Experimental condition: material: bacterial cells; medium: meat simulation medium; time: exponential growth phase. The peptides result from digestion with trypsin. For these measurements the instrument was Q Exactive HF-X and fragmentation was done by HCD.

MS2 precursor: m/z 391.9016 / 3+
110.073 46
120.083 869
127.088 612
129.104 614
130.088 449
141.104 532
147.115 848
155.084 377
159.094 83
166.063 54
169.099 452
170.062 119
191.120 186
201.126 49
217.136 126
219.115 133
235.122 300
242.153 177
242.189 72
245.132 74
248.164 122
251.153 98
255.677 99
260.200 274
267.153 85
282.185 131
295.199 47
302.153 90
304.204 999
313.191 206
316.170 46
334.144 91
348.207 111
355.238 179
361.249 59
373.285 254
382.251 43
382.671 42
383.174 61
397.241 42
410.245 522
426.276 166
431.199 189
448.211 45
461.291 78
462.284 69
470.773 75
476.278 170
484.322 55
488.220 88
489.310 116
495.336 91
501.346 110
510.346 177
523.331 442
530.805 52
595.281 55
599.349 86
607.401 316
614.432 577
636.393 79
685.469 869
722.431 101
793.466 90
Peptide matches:
1) IKLEDVDLTK 0.90
Mods: none; Chemical formula: C52H92N12O18; Precursor mass error: +15.1 ppm; Bonds covered: 8 of 9
Fragment annotation: 147.115 y1 | 248.164 y2 | 361.249 y3 | 476.278 y4 | 530.805 y9++ | 242.189 b2 | 484.322 b4 | 599.349 b5 | 129.104 y1-H2O | 130.088 y1-NH3